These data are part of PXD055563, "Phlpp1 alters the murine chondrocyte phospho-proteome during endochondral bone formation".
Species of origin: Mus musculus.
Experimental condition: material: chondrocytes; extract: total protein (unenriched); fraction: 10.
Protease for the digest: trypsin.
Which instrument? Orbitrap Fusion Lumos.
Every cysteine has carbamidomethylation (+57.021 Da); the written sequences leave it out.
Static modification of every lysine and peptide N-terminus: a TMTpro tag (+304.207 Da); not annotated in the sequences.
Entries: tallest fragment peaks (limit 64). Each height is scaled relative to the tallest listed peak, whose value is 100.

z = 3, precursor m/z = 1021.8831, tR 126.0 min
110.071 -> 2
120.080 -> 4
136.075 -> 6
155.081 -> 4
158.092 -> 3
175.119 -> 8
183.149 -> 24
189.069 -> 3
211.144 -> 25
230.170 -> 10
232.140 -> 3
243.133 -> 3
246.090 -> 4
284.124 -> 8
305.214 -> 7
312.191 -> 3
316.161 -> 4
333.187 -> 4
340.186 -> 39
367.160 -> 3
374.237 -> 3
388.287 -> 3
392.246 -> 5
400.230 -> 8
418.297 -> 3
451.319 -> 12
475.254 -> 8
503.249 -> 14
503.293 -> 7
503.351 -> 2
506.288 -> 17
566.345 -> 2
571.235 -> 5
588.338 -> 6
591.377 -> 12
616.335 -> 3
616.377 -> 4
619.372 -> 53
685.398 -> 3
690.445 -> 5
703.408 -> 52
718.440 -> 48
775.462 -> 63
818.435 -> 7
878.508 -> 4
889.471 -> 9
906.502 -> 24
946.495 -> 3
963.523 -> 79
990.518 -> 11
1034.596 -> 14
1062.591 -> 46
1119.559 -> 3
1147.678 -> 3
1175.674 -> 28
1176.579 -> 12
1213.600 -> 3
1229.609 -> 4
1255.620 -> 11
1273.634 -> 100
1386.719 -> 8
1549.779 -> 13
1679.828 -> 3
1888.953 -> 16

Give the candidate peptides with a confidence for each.
SNLVGMGVIPLEYLPGETADSLGLTGR
Confidence: 0.99

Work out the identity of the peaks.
{"imm. Y": 136.08, "int PG": 155.08, "y1-NH3+": 158.09, "y1+": 175.12, "int IP-CO": 183.15, "int GM": 189.07, "int IP": 211.14, "y2+": 232.14, "int LE": 243.13, "int GMG": 246.09, "int PGE": 284.12, "intact tag": 305.21, "y3-NH3+": 316.16, "y3+": 333.19, "int PLE": 340.19, "b1+": 392.25, "int PLEY": 503.25, "y5+": 503.29, "b2+": 506.29, "int PGETAD": 571.24, "a3+": 591.38, "int PLEYL": 616.34, "y6+": 616.38, "b3+": 619.37, "y7-H2O+": 685.40, "a4+": 690.45, "y7+": 703.41, "b4+": 718.44, "b5+": 775.46, "y8+": 818.44, "a6+": 878.51, "y9+": 889.47, "b6+": 906.50, "b7-NH3+": 946.50, "b7+": 963.52, "y10+": 990.52, "a8+": 1034.60, "b8+": 1062.59, "y11+": 1119.56, "a9+": 1147.68, "b9+": 1175.67, "y12+": 1176.58, "y13-H2O+": 1255.62, "y13+": 1273.63, "y14+": 1386.72, "y15+": 1549.78, "y18+": 1888.95}

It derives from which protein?
Cytoplasmic aconitate hydratase (Aco1, P28271), residues 806 to 832.

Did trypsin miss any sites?
No.